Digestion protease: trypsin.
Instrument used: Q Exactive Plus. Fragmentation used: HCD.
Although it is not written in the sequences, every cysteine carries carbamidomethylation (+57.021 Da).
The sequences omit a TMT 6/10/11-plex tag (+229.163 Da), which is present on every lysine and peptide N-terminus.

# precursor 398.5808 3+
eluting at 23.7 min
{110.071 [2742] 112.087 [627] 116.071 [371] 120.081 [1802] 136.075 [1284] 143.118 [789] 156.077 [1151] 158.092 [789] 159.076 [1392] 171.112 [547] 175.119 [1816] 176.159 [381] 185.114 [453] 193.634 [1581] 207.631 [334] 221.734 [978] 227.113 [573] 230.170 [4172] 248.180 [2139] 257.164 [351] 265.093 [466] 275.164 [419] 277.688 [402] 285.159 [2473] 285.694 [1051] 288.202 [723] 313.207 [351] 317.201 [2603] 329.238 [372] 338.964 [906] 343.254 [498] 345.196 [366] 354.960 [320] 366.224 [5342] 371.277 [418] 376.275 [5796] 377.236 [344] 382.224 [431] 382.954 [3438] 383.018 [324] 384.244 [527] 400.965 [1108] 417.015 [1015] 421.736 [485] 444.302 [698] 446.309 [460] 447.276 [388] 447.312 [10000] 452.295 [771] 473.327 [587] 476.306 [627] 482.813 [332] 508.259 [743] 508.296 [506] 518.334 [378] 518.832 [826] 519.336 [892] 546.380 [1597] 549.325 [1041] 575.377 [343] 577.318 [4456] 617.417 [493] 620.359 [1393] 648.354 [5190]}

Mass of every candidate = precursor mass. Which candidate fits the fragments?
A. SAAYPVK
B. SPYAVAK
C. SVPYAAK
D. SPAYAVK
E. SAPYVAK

Result: B, SPYAVAK.

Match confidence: 90%
Fragment matches:
136.075  imm(Y)
230.170  tag ion
317.201  b1
376.275  y1
447.312  y2
546.380  y3
549.325  a3
577.318  b3
617.417  y4
620.359  a4
648.354  b4